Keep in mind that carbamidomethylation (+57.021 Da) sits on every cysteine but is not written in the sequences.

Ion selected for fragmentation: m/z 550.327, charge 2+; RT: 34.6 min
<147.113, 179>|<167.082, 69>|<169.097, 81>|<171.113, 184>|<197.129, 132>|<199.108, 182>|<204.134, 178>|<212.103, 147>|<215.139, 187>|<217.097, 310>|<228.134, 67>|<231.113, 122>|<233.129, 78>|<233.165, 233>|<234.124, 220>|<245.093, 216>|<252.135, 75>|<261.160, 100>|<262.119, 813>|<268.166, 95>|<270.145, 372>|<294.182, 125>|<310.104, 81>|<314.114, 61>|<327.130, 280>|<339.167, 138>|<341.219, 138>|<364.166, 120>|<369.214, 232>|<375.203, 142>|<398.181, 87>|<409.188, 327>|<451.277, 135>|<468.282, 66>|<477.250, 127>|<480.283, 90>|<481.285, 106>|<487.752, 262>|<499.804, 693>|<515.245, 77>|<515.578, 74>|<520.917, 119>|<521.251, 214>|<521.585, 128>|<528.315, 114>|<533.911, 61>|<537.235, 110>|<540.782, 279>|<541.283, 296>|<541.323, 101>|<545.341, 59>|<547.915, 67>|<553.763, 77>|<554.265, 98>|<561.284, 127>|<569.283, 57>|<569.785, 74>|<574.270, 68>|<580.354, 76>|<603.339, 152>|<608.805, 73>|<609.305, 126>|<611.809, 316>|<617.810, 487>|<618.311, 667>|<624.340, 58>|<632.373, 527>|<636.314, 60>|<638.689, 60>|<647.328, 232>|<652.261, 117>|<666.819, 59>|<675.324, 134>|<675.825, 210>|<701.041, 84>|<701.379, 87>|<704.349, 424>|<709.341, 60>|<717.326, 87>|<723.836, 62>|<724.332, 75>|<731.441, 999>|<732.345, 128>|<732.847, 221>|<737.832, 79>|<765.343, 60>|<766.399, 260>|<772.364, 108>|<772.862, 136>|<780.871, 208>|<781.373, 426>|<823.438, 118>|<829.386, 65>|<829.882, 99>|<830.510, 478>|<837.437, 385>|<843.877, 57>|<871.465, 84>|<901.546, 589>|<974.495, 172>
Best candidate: TPAVVSERLK - 0.99
Molecular formula: C48H86N14O15
Calculated mass: 1098.6397 Da
Intensity explained: 29%
Protein match: Small ribosomal subunit protein eS25 (RPS25, P62851)
Protein's organism: Homo sapiens
Observed mass: 1098.639 Da
Assigned peaks: 147.113 [y1] | 545.341 [y4] | 632.373 [y5] | 731.441 [y6] | 830.510 [y7] | 901.546 [y8] | 451.277 [y8^2] | 499.804 [y9^2] | 199.108 [b2] | 270.145 [b3] | 369.214 [b4] | 468.282 [b5] | 528.315 [y4-NH3] | 252.135 [b3-H2O] | 823.438 [b8-NH3] | 171.113 [a2] | 341.219 [a4] | 541.323 [precursor-H2O^2] | 268.166 [int(PAV)]

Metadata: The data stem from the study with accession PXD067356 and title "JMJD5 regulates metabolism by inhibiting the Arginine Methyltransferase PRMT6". Species listed for the study: Homo sapiens and Mus musculus. Sample conditions: genotype: JMJD5 catalytically dead mutant. Proteolytic enzyme: trypsin. How were the spectra acquired? On Orbitrap Fusion Lumos, using HCD.